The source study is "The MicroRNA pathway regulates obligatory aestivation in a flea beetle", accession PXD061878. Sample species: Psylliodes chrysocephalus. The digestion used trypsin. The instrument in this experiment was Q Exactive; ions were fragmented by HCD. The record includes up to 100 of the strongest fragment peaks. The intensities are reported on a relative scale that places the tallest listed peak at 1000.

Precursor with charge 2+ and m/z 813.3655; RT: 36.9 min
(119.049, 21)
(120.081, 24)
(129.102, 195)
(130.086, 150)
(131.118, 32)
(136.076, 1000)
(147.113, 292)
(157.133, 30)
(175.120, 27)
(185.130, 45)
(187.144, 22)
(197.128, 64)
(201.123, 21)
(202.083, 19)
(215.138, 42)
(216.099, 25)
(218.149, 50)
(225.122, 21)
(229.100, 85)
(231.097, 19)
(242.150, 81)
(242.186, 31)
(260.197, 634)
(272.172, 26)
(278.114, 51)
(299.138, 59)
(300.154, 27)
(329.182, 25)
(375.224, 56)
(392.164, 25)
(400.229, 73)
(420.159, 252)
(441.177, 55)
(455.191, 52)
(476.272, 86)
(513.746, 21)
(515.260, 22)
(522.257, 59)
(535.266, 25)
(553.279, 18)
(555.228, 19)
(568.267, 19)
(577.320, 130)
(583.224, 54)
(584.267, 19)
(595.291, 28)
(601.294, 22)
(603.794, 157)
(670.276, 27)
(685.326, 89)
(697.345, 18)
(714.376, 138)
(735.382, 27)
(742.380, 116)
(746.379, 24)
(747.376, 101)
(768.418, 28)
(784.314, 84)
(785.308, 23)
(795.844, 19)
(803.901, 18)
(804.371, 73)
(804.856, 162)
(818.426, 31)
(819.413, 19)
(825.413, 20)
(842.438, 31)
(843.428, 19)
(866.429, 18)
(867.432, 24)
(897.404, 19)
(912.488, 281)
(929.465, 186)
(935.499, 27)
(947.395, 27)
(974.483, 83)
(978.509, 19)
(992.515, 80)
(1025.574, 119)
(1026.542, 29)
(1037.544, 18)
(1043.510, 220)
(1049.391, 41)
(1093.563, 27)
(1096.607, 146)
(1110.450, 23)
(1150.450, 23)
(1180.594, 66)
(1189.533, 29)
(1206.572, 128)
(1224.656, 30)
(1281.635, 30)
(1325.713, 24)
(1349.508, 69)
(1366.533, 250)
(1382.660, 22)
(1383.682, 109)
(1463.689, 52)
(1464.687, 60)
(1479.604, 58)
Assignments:
129.102,y1-H2O
130.086,y1-NH3
136.076,immonium Y
147.113,y1
202.083,internal NS
216.099,internal SQ
229.100,a2
242.186,y2-H2O
260.197,y2
278.114,internal YN
375.224,y3
392.164,a3
420.159,b3
441.177,internal YYN
455.191,internal HTTD
476.272,y4
513.746,y9-NH3²⁺
522.257,y9²⁺
555.228,a4
577.320,y5
583.224,b4
603.794,y10²⁺
685.326,y11²⁺
697.345,y6-NH3
714.376,y6
804.371,precursor-H2O²⁺
804.856,precursor-NH3²⁺
825.413,y7-NH3
842.438,y7
929.465,y8
1043.510,y9
1150.450,b9
1189.533,y10-NH3
1206.572,y10
1349.508,b11-NH3
1366.533,b11
1479.604,b12
Best match: C(+39.99)IYYNSQHTTDIK
Reliability: 0.75
Other contenders: something unlisted, 0.25
Neutral mass: 1624.716 Da